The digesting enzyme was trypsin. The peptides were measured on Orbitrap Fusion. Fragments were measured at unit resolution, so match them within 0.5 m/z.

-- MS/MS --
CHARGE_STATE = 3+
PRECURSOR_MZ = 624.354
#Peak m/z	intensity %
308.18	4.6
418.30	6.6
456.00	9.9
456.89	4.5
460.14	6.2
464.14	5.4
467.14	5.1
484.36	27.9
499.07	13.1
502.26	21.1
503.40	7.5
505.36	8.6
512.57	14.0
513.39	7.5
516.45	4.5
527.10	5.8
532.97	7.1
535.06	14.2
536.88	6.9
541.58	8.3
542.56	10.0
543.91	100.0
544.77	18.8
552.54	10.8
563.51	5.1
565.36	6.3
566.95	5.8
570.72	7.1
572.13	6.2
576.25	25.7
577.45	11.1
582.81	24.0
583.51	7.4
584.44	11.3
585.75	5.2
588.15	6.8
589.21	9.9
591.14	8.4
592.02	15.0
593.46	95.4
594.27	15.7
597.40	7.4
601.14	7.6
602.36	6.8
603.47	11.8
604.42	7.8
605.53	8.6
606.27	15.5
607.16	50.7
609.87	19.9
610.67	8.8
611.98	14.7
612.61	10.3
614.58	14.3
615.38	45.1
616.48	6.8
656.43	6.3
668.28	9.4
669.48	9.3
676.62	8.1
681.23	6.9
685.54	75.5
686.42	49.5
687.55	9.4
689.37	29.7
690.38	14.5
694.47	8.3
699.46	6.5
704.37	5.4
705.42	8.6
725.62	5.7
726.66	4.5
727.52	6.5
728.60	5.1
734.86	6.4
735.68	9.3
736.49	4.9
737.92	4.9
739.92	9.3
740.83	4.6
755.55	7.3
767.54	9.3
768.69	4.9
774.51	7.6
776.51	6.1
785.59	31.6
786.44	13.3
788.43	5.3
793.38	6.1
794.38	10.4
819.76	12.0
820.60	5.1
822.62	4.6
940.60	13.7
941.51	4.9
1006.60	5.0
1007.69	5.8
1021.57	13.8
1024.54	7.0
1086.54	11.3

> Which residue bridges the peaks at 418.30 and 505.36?
The spacing of 87.06 matches serine (S), whose residue mass is 87.03.

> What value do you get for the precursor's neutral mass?
First m/z − 1.00728, then × 3: 1870.040 Da.

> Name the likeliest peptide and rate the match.
SDVTVLAVPNSVLASIASK
Match probability: 0.99

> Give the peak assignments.
y4 418.30 | b5-H2O 484.36 | b10 2+ 499.07 | b5 502.26 | b5 13C 503.40 | y5 505.36 | b11 2+ 542.56 | y11 2+ 543.91 | y6 576.25 | y6 13C 577.45 | b12 2+ 592.02 | y12 2+ 593.46 | b6 615.38 | b6 13C 616.48 | y14 2+ 685.54 | y7 689.37 | y7 13C 690.38 | b8-H2O 767.54 | b8-H2O 13C 768.69 | y16 2+ or b8 785.59 | y8 788.43 | b17 2+ 819.76 | y11 1086.54